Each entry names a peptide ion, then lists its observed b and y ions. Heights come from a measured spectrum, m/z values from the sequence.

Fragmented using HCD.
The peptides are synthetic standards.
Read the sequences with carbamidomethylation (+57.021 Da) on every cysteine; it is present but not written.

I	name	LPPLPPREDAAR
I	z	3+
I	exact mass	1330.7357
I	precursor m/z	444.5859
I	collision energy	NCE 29
175.119; 30 (y1)
211.144; 70 (b2)
317.193; 40 (y3)
456.238; 200 (y8^2)
512.780; 50 (y9^2)
561.307; 1000 (y10^2)
609.833; 90 (y11^2)
$$$$

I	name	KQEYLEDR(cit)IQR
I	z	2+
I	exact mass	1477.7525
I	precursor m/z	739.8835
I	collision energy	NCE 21
175.119; 170 (y1)
257.161; 90 (b2)
303.178; 120 (y2)
386.203; 150 (b3)
416.262; 100 (y3)
549.267; 100 (b4)
573.347; 410 (y4)
662.351; 170 (b5)
675.836; 1000 (y10^2)
688.374; 210 (y5)
791.393; 130 (b6)
817.416; 200 (y6)
906.420; 370 (b7)
930.500; 160 (y7)
1093.564; 210 (y8)
1176.589; 40 (b9)
1222.606; 290 (y9)
1304.648; 50 (b10)
1350.665; 170 (y10)
$$$$

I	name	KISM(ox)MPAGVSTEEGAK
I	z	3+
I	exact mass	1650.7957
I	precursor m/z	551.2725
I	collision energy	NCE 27
147.113; 60 (y1)
242.186; 10 (b2)
275.171; 60 (y3)
304.151; 20 (b5^2)
317.656; 20 (y6^2)
352.677; 80 (b6^2)
361.172; 100 (y7^2)
388.196; 70 (b7^2)
404.214; 60 (y4)
410.706; 20 (y8^2)
416.706; 70 (b8^2)
466.241; 30 (b9^2)
476.254; 110 (b4)
509.757; 30 (b10^2)
523.262; 120 (y11^2)
533.257; 180 (y5)
588.782; 20 (y12^2)
607.294; 420 (b5)
634.304; 240 (y6)
721.336; 1000 (y7)
775.384; 160 (b7)
820.405; 70 (y8)
832.406; 590 (b8)
877.426; 260 (y9)
931.474; 130 (b9)
948.463; 80 (y10)
1045.516; 40 (y11)
$$$$

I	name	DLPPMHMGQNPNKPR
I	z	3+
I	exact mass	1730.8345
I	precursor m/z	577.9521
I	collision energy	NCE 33
175.119; 50 (y1)
229.118; 80 (b2)
272.172; 80 (y2)
306.185; 150 (y5^2)
363.206; 10 (y6^2)
400.267; 30 (y3)
455.746; 20 (y8^2)
514.310; 40 (y4)
521.267; 70 (y9^2)
589.796; 220 (y10^2)
611.362; 210 (y5)
655.316; 100 (y11^2)
703.843; 520 (y12^2)
725.405; 70 (y6)
752.369; 1000 (y13^2)
910.485; 110 (y8)
1041.526; 80 (y9)
1178.585; 20 (y10)
$$$$

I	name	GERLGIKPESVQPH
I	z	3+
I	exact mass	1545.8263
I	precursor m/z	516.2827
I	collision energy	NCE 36
156.077; 880 (y1)
253.130; 1000 (y2)
343.172; 140 (b3)
381.188; 70 (y3)
397.196; 400 (y7^2)
426.259; 90 (b8^2)
456.257; 70 (b4)
461.243; 60 (y8^2)
480.257; 40 (y4)
490.780; 40 (b9^2)
513.278; 620 (b5)
534.296; 70 (b10^2)
567.289; 200 (y5)
583.830; 60 (b11^2)
626.362; 720 (b6)
647.859; 50 (b12^2)
754.457; 530 (b7)
793.384; 310 (y7)
921.479; 10 (y8)
$$$$

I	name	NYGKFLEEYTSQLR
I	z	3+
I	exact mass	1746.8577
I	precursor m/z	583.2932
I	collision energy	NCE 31
175.119; 90 (y1)
252.150; 20 (y4^2)
288.203; 110 (y2)
302.674; 60 (y5^2)
384.206; 50 (y6^2)
416.262; 160 (y3)
426.716; 40 (b7^2)
463.230; 110 (b4)
491.237; 10 (b8^2)
503.294; 710 (y4)
604.341; 1000 (y5)
610.298; 110 (b5)
623.293; 10 (b10^2)
643.325; 10 (y10^2)
723.382; 170 (b6)
735.883; 10 (y12^2)
767.405; 550 (y6)
817.415; 20 (y13^2)
852.425; 170 (b7)
896.447; 290 (y7)
981.468; 250 (b8)
1025.490; 90 (y8)
1138.574; 30 (y9)
1144.531; 20 (b9)
$$$$

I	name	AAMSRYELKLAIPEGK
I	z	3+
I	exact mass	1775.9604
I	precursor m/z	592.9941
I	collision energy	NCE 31
143.081; 663 (b2)
147.113; 450 (y1)
204.134; 550 (y2)
333.177; 25 (y3)
405.184; 112 (b7^2)
428.269; 112 (y8^2)
430.230; 1000 (y4)
484.811; 162 (y9^2)
517.255; 38 (b5)
525.774; 88 (b9^2)
543.314; 225 (y5)
582.316; 387 (b10^2)
614.351; 462 (y6)
617.834; 188 (b11^2)
674.376; 112 (b12^2)
722.903; 38 (b13^2)
727.435; 513 (y7)
752.430; 137 (y13^2)
787.424; 175 (b14^2)
809.361; 462 (b7)
817.950; 213 (y14^2)
853.469; 75 (y15^2)
855.530; 75 (y8)
922.445; 538 (b8)
1050.540; 137 (b9)
$$$$

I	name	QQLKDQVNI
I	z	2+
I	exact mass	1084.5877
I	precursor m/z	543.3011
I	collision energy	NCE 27
132.102; 270 (y1)
246.145; 1000 (y2)
257.124; 270 (b2)
345.213; 90 (y3)
370.208; 100 (b3)
420.732; 70 (b7^2)
477.754; 460 (b8^2)
613.330; 90 (b5)
716.394; 230 (y6)
741.389; 120 (b6)
829.478; 460 (y7)
840.457; 340 (b7)
954.500; 90 (b8)
957.536; 50 (y8)
$$$$